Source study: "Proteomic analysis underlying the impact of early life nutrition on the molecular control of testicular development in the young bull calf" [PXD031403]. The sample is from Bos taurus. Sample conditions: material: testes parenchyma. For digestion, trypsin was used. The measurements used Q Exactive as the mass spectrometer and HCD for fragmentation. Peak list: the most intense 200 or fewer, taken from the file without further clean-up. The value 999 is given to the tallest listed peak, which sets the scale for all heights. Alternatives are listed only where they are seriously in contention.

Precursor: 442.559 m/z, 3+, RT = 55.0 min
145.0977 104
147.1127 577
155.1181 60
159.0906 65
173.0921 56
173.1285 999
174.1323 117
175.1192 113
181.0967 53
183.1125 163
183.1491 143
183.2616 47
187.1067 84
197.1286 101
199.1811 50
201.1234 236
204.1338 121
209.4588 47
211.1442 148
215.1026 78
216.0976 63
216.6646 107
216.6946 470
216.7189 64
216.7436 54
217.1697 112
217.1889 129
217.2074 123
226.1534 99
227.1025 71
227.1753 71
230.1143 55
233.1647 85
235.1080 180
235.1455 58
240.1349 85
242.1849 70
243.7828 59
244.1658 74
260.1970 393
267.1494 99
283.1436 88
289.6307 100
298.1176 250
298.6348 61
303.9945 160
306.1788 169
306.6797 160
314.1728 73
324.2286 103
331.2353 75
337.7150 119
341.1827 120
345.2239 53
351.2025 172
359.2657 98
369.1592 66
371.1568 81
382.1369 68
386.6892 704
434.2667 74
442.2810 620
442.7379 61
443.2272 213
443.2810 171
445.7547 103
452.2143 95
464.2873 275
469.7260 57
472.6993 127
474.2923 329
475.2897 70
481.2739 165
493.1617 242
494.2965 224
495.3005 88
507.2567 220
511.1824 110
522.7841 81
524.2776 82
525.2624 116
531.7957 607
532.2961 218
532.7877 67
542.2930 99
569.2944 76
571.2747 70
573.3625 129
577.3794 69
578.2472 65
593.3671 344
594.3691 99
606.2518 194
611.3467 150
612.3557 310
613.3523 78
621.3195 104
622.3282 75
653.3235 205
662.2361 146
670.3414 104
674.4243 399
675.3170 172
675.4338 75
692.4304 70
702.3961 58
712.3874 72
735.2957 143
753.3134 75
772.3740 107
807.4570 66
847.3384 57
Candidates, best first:
- EDHEIEVDVLK (99%)
Modifications: none | Elemental formula: C57H92N14O22 | Calculated mass: 1324.6511 Da | Matched intensity: 15% | Bond coverage: 8 of 10 | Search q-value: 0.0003 | Source protein: AT-hook containing transcription factor 1 (AHCTF1, A0ABI0NZI5) | Precursor neutral mass: 1324.655 Da | Residues the ladder does not order: E1-H3
Peak identities:
147.11	y1
242.18	y2-H2O
260.20	y2
359.27	y3
382.14	b3
474.29	y4
493.16	b4-H2O
511.18	b4
532.79	y9-NH3^2
573.36	y5
606.25	b5-H2O
702.40	y6
735.30	b6-H2O
753.31	b6
Further peaks fit a co-eluting peptide: KPDPSQPLLFGK (3+), giving y2 204.13, b2 226.15, b3 341.18, y3 351.20, y4 464.29, b6 653.32, y6 674.42